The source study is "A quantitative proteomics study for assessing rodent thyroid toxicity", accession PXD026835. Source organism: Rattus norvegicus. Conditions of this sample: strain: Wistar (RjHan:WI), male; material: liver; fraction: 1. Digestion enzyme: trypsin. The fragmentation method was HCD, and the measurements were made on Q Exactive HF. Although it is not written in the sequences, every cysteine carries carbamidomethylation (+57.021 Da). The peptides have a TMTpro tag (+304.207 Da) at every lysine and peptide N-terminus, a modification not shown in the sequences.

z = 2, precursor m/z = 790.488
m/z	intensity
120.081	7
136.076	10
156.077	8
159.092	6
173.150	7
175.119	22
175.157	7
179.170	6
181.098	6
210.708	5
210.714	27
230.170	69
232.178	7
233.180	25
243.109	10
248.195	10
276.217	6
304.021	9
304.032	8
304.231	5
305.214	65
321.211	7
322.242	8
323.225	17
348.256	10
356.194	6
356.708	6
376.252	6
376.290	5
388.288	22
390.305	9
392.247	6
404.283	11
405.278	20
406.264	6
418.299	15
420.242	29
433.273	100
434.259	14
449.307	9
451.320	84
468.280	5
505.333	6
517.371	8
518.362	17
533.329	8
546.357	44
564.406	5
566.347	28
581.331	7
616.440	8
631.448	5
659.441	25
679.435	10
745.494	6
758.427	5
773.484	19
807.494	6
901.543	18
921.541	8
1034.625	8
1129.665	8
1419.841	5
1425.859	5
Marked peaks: b1 (433.273) | y1 (451.320) | intact tag (305.214) | b2 (546.357) | y2 (566.347) | b3 (659.441) | a1 (405.278) | b4 (773.484) | b5 (901.543) | a2 (518.362) | y3 (679.435) | int(NQ) (243.109) | y5 (921.541) | b7 (1129.665) | y6 (1034.625) | y4 (807.494) | a4 (745.494) | int(LNQ) (356.194) | a3 (631.448)
Possible identities:
1. QILNQIDK (99%)
Modified residues: only the fixed ones; Formula: C58[13C]14H124N14[15N]4O20; Theoretical neutral mass: 1578.9590 Da; Explained intensity: 50%; Cleavages seen: 7 of 7; Observed mass: 1578.961 Da; Order not shown by the fragments: none